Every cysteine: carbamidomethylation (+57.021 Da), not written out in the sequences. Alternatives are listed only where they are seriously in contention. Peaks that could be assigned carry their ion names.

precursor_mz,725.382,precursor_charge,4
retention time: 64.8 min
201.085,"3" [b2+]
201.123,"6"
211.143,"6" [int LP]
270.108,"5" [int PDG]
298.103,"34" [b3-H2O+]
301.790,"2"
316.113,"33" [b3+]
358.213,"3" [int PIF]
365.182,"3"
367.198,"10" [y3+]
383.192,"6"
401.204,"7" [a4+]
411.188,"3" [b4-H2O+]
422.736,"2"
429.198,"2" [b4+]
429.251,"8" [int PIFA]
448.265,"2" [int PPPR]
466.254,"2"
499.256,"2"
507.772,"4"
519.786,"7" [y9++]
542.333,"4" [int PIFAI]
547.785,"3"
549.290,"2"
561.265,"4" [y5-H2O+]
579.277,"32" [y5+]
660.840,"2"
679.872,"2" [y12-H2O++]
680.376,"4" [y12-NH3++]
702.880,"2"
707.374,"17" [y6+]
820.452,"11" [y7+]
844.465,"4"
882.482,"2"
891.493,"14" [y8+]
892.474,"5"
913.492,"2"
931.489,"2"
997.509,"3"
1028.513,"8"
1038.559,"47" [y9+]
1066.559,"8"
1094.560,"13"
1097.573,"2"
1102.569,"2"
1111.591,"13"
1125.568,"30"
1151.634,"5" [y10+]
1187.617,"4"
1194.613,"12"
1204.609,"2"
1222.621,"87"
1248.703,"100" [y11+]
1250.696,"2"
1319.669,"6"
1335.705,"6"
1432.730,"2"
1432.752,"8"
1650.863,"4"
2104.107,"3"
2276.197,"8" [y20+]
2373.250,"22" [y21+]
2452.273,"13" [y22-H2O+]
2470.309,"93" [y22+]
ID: EADLPPPRPIGESYQPIFAIKPDGYK - 0.99
PTMs: none
Bond coverage: 13 of 25
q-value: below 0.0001
Protein match: Uncharacterized protein (SMACR_07974, A0A8S8ZUF5)
Location: 144-169
Order not fixed by the main ion series: E1-A2, P7-Q15, P22-D23, G24-K26

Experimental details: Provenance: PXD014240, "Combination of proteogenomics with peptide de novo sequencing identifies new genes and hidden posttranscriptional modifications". Derived from Sordaria macrospora. Sample details: strain: R19027 (wild type); genotype: wild type; genome: PRJNA391581; material: mycelium; time: 7 days; medium: BMM liquid medium; method: trypsin digestion, pH 8. Digestion of the proteins employed trypsin.